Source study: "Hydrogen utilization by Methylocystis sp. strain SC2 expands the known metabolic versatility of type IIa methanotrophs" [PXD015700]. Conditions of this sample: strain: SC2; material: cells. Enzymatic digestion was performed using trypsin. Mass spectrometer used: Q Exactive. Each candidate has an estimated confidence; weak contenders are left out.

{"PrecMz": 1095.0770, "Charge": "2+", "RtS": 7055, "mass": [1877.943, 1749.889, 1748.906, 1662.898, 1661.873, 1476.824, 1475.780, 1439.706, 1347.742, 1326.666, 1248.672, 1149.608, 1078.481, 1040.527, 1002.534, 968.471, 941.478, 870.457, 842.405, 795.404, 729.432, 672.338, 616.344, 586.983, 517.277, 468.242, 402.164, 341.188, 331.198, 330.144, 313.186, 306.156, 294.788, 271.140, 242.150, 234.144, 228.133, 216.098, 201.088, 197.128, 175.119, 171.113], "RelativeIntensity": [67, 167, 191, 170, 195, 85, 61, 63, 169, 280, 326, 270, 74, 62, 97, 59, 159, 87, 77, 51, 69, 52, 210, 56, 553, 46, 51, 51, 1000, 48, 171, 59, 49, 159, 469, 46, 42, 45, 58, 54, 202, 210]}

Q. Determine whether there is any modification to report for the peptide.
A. Negative.

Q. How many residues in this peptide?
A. The peptide is 20 residues long.

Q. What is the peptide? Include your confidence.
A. AVAAQSGEQVVFSWIVWPSK
ID confidence: 99%

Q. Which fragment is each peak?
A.
  171.11 b(2)
  216.10 internal QS
  228.13 internal QV
  234.14 y(2)
  242.15 b(3)
  271.14 internal AAQ
  313.19 b(4)
  331.20 y(3)
  402.16 internal QSGE
  517.28 y(4)
  616.34 y(5)
  729.43 y(6)
  842.41 b(9)
  941.48 b(10)
  1002.53 y(8)
  1040.53 b(11)
  1149.61 y(9)
  1248.67 y(10)
  1347.74 y(11)
  1475.78 y(12)
  1661.87 y(14)
  1748.91 y(15)